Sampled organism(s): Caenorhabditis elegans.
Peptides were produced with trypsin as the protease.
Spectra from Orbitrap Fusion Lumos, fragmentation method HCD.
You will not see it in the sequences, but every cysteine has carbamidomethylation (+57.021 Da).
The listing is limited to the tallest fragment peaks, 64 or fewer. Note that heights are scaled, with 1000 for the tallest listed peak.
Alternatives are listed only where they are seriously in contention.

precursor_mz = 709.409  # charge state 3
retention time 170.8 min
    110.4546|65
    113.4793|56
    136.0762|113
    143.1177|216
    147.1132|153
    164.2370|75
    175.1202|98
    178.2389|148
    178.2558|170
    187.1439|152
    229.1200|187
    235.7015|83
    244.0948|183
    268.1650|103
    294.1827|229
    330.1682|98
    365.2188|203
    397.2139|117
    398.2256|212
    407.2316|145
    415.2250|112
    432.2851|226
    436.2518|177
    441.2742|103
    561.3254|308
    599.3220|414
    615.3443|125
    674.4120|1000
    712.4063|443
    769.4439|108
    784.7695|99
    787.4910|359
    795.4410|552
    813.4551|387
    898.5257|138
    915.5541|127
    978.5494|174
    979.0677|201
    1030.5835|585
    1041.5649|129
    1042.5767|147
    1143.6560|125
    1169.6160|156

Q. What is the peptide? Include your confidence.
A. GLPPVAAYLTIDQIIETALK
Posterior probability: 99%

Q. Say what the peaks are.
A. 147.1132 = y1, 432.2851 = y4, 561.3254 = y5, 674.4120 = y6, 787.4910 = y7, 915.5541 = y8, 1030.5835 = y9, 1143.6560 = y10, 978.5494 = y18 2+, 268.1650 = b3, 365.2188 = b4, 898.5257 = y8-NH3, 143.1177 = a2, 229.1200 = internal-ID, 244.0948 = internal-DQ, 294.1827 = internal-PPV, 330.1682 = internal-TID, 599.3220 = internal-PPVAAY, 136.0762 = Imm-Y

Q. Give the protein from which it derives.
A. Pyruvate carboxylase 1 (pyc-1, O17732), residues 84 to 103.

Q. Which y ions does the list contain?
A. y1, y4, y5, y6, y7, y8, y9, y10 and y18.